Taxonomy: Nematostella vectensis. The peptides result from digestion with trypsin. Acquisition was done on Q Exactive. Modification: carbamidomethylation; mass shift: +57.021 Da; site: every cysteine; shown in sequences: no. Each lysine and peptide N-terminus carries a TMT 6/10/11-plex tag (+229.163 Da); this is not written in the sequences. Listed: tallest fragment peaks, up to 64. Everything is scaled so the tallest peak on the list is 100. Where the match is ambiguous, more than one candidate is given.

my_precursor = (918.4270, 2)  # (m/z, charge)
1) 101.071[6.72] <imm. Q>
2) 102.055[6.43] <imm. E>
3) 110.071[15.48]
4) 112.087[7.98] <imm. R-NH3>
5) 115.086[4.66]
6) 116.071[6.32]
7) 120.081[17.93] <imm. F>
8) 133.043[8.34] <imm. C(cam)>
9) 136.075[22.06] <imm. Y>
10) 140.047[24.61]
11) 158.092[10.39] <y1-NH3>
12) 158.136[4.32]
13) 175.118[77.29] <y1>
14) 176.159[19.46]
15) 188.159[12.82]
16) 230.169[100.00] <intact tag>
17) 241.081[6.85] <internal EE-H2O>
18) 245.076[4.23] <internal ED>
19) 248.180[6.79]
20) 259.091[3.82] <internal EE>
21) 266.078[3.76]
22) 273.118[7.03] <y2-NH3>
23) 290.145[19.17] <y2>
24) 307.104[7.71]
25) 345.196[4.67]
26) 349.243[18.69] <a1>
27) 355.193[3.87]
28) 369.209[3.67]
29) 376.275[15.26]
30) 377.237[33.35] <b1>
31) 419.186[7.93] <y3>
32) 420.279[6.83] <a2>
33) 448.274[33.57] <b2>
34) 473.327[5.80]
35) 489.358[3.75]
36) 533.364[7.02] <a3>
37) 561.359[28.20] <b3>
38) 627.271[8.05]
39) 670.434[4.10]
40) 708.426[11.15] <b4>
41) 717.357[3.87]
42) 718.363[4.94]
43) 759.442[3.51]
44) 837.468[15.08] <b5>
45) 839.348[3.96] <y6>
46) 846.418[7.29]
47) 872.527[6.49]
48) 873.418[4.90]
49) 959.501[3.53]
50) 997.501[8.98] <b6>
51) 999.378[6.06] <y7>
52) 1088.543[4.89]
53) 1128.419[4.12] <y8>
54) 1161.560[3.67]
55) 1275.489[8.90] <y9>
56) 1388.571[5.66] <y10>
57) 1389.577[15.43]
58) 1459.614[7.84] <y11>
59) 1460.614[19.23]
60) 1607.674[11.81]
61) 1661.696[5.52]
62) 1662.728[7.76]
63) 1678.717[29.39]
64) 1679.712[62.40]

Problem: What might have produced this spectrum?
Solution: FALFECYQEEDR
ID confidence: almost certain

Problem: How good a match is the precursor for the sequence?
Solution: The deviation from the calculated m/z of 918.4272 is -0.2 ppm.